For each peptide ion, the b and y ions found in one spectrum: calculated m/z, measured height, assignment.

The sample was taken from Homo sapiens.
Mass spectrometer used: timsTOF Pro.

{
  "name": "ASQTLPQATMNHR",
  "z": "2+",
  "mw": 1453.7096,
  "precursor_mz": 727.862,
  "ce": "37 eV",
  "peaks": [[287.135,59,"b3"],[312.178,100,"y2"],[388.183,88,"b4"],[426.221,89,"y3"],[658.309,51,"y5"],[726.378,77,"b7"],[729.346,76,"y6"],[797.415,97,"b8"],[857.405,19,"y7"],[954.457,69,"y8"]]
}

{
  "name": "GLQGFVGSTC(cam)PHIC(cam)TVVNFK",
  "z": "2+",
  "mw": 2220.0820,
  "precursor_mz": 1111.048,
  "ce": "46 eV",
  "peaks": [[356.193,100,"b4"],[507.293,28,"y4"],[847.431,13,"b9"],[1104.514,72,"b11"],[1214.635,37,"y10"],[1374.666,13,"y11"]]
}

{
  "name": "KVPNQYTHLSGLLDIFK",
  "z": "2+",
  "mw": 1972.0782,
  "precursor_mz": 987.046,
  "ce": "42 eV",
  "peaks": [[294.181,43,"y2"],[407.265,100,"y3"],[522.292,88,"y4"],[730.388,97,"b6"],[748.460,41,"y6"],[805.482,21,"y7"],[831.436,19,"b7"],[892.514,59,"y8"],[968.495,38,"b8"],[1081.579,45,"b9"]]
}

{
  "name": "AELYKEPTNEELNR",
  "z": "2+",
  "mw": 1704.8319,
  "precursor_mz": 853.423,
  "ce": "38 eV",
  "peaks": [[289.162,23,"y2"],[314.171,71,"b3"],[402.246,61,"y3"],[477.234,58,"b4"],[531.289,10,"y4"],[605.329,64,"b5"],[660.331,22,"y5"],[734.372,100,"b6"],[774.374,46,"y6"],[875.422,11,"y7"],[932.472,24,"b8"],[972.474,97,"y8"],[1101.517,49,"y9"],[1175.558,24,"b10"],[1229.612,21,"y10"],[1392.675,11,"y11"]]
}

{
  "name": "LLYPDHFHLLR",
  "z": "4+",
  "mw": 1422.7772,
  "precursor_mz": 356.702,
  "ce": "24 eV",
  "peaks": [[227.175,38,"b2"],[269.677,70,"y4++"],[288.203,34,"y2"],[343.211,20,"y5++"],[401.287,43,"y3"],[411.740,46,"y6++"],[469.254,72,"y7++"],[517.780,31,"y8++"],[538.346,100,"y4"],[599.312,28,"y9++"],[685.414,95,"y5"],[822.473,40,"y6"],[937.500,25,"y7"],[1034.553,52,"y8"]]
}

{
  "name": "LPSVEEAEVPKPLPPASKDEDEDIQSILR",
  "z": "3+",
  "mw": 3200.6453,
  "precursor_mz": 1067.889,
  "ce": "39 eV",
  "peaks": [[488.319,96,"y4"],[526.287,78,"b5"],[616.378,75,"y5"],[655.330,40,"b6"],[726.367,16,"b7"],[729.462,46,"y6"],[774.381,33,"y13++"],[827.956,100,"b16++"],[855.409,55,"b8"],[906.952,78,"y16++"],[935.520,16,"b18++"],[954.478,39,"b9"],[1057.554,40,"b20++"],[1088.558,64,"y9"],[1124.595,16,"y20++"],[1174.129,18,"y21++"],[1217.601,69,"y10"],[1274.169,100,"y23++"],[1332.628,37,"y11"]]
}